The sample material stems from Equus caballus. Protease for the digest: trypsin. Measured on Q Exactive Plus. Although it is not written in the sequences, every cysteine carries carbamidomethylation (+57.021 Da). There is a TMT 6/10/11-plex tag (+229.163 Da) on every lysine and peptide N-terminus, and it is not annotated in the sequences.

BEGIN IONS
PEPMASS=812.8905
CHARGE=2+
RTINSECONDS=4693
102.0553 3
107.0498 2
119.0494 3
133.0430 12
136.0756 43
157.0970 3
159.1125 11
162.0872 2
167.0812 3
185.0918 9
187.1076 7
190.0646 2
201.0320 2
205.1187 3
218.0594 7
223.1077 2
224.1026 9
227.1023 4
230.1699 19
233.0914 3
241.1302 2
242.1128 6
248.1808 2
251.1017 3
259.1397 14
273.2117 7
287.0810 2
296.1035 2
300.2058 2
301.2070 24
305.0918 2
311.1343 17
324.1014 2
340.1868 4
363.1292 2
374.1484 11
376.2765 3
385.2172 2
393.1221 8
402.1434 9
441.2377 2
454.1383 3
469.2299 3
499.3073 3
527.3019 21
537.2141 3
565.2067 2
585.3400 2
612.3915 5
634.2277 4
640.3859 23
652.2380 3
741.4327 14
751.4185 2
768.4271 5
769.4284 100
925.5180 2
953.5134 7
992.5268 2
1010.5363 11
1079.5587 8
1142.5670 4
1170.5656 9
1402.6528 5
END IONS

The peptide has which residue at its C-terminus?
That is serine (S).

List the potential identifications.
APELEPSGCYSVS
Assignment confidence: near certain

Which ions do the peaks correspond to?
  769.43 b5
  136.08 imm. Y
  301.21 b1
  640.39 b4
  527.30 b3
  230.17 whole tag
  741.43 a5
  133.04 imm. C(cam)
  1010.54 b8
  185.09 int. PS
  402.14 int. PSGC
  224.10 int. PSG-H2O
  1170.57 b9
  273.21 a1
  953.51 b7
  187.11 y2-H2O
  218.06 int. GC
  242.11 int. PSG
  612.39 a4
  1402.65 b11-H2O
  227.10 int. PE
  1142.57 a9
  340.19 int. PEL
  469.23 int. PELE
  233.09 int. YS-H2O
  205.12 y2
  102.06 imm. E
  251.10 int. YS
  157.10 int. PS-CO
  652.24 int. PSGCYS
  499.31 a3
  167.08 int. PS-H2O
  296.10 int. CY-CO
  324.10 int. CY
  992.53 b8-H2O
  565.21 int. PSGCY
  925.52 a7
  305.09 int. SGC
  190.06 int. GC-CO
  751.42 b5-H2O
  223.11 int. YS-CO
  287.08 int. SGC-H2O

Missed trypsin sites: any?
Count: 0.

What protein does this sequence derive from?
Ig-like domain-containing protein (A0A9L0SDG9), residues 205 to 217; it is shared, with other genes numbering 8.

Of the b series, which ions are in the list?
b1, b3, b4, b5, b7, b8 and b9.

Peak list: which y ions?
y2.